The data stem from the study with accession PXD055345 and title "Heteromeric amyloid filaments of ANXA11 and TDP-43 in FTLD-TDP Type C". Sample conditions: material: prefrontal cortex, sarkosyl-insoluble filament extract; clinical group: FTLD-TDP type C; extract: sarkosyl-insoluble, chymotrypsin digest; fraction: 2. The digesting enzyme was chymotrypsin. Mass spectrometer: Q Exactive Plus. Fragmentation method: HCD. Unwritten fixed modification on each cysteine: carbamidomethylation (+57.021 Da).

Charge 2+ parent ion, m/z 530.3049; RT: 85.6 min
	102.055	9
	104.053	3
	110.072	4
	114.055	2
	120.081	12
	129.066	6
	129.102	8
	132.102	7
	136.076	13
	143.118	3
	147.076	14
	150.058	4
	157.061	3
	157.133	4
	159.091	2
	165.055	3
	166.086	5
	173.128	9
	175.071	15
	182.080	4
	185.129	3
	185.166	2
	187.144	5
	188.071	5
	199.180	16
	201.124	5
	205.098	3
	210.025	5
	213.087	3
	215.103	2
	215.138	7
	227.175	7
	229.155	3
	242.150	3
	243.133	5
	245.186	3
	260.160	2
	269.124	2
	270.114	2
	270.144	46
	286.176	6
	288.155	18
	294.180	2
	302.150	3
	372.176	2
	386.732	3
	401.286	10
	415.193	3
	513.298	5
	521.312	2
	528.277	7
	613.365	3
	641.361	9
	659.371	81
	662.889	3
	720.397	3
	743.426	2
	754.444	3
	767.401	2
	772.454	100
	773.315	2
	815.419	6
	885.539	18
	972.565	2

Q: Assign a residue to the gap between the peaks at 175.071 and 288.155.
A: The observed gap, 113.084, agrees with the residue mass of leucine or isoleucine (L/I), 113.084.

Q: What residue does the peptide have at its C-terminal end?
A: L/I = leucine or isoleucine.

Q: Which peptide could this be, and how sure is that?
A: SSILEERIL (0.99)

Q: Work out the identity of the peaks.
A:
- 772.454: y6
- 659.371: y5
- 270.144: b3-H2O
- 885.539: y7
- 288.155: b3
- 175.071: b2
- 147.076: a2
- 401.286: y3
- 173.128: int(SI-CO)
- 641.361: y5-H2O
- 102.055: E immonium
- 215.138: int(LE-CO)
- 132.102: y1
- 528.277: int(LEER)
- 227.175: y2-H2O
- 815.419: b7
- 201.124: int(SI)
- 513.298: y4-NH3
- 243.133: int(LE)
- 386.732: y6^2
- 245.186: y2
- 157.061: b2-H2O
- 754.444: y6-H2O
- 415.193: int(EER)
- 260.160: a3
- 372.176: int(LEE)
- 972.565: y8

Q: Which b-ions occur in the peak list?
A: b2, b3 and b7.

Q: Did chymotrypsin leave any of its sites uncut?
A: Cleavage did not occur after L4; the total is 1.

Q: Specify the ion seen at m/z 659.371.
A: m/z 659.371 is labelled y5, which refers to the last 5 residues (EERIL), charge 1+.